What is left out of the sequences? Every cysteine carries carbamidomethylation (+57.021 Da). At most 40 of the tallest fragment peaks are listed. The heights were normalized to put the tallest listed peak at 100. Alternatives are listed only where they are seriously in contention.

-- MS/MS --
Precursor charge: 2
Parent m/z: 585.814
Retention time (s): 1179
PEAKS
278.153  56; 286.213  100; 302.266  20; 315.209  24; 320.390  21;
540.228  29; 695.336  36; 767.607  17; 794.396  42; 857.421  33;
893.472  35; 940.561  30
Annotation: 278.153 = y(2) +MK; 857.421 = y(7); 695.336 = b(5); 893.472 = b(7) +VV; 286.213 = a(2)
Candidate peptides: {"K(lac)IEHDVVMK": "high"}
Calculated mass: 1169.6114 Da
Share of listed intensity explained: 59%
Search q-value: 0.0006
Species: Homo sapiens
Order not shown by the fragments: K1-I2, E3-D5, M8-K9

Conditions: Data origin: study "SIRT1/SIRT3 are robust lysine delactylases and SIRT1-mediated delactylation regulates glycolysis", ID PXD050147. Species: Homo sapiens. The sample: strain: HepG2; material: cells; health: hepatoblastoma; genotype: SIRT1 knockout; extract: lysine lactylation peptide enrichment (pan anti-Kla). The proteins had been digested by trypsin. Acquired on Q Exactive HF with HCD.